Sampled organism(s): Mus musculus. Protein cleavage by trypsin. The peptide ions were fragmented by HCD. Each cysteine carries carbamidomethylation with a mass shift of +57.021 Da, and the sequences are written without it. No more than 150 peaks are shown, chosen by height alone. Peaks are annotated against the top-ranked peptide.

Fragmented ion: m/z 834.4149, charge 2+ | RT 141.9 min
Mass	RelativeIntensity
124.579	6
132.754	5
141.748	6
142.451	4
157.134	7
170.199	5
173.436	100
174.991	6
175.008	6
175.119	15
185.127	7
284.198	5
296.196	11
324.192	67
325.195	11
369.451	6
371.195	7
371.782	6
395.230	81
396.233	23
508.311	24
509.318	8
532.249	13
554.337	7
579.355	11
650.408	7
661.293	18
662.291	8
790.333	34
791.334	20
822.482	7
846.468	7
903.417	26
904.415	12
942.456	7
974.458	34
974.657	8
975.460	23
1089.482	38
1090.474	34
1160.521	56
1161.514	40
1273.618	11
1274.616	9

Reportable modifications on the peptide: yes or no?
Yes, list cyclisation to pyroglutamate on the N-terminus.

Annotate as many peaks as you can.
175.119 = y1 +R; 532.249 = y4 +NQD; 661.293 = y5 +E; 790.333 = y6 +E; 903.417 = y7 +I; 974.458 = y8 +A; 1089.482 = y9 +D; 1160.521 = y10 +A; 1273.618 = y11 +L; 324.192 = b3 +[Gln->pyro-Glu]-QVI; 395.230 = b4 +A; 508.311 = b5 +L; 579.355 = b6 +A; 296.196 = a3; 157.134 = int. IA-CO; 185.127 = int. IA; 284.198 = int. VIA; 371.195 = int. ALAD; 325.195 = b3 isotope; 396.233 = b4 isotope; 509.318 = b5 isotope; 662.291 = y5 isotope; 791.334 = y6 isotope; 904.415 = y7 isotope; 975.460 = y8 isotope; 1274.616 = y11 isotope

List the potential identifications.
[Gln->pyro-Glu]-QVIALADAIEENQDR [confident]

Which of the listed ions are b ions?
b3, b4, b5 and b6.